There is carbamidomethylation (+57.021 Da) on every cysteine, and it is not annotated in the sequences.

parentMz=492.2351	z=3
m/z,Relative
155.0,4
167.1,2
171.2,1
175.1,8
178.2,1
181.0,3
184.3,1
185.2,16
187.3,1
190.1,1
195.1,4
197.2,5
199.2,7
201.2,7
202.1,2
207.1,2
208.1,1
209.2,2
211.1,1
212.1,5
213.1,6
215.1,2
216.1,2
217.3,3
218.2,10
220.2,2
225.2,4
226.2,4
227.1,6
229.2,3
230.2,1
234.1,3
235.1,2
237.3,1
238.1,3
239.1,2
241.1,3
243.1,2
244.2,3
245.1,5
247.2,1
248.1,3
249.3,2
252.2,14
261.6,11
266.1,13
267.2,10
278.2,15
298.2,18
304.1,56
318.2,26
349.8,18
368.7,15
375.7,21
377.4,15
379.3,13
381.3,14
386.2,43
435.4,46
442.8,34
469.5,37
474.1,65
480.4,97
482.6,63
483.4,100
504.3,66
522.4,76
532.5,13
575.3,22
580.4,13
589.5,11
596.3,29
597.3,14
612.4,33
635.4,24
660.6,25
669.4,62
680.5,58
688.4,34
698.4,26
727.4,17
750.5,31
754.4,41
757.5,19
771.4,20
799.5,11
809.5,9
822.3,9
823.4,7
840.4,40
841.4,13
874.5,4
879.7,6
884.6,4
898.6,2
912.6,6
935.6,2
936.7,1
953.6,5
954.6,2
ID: HNTNEEDLSHLR[Label:13C(6)15N(4)]
Estimated confidence: almost certain
Bond coverage: 9 of 11 | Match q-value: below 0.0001 | Precursor neutral mass: 1473.683 Da | Order not fixed by the main ion series: T3-E5
What each peak is:
185.2  y1
298.2  y2
435.4  y3
218.2  y3 2+
522.4  y4
635.4  y5
750.5  y6
375.7  y6 2+
612.4  y10 2+
669.4  y11 2+
252.2  b2
596.3  b5
840.4  b7
953.6  b8
589.5  b10 2+
822.3  b7-H2O
580.4  b10-H2O 2+
597.3  b5 isotope
841.4  b7 isotope
954.6  b8 isotope

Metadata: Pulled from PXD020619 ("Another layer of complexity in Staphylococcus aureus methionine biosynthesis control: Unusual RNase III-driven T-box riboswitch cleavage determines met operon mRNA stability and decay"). Sampled organism(s): Staphylococcus aureus subsp. aureus str. Newman. Recorded for this sample: strain: Newman; material: cells; medium: chemically defined medium without methionine; treatment: methionine addition after methionine deprivation; dose: 10 mM methionine. The digestion used trypsin. Fragments were measured at unit resolution, so match them within 0.5 m/z.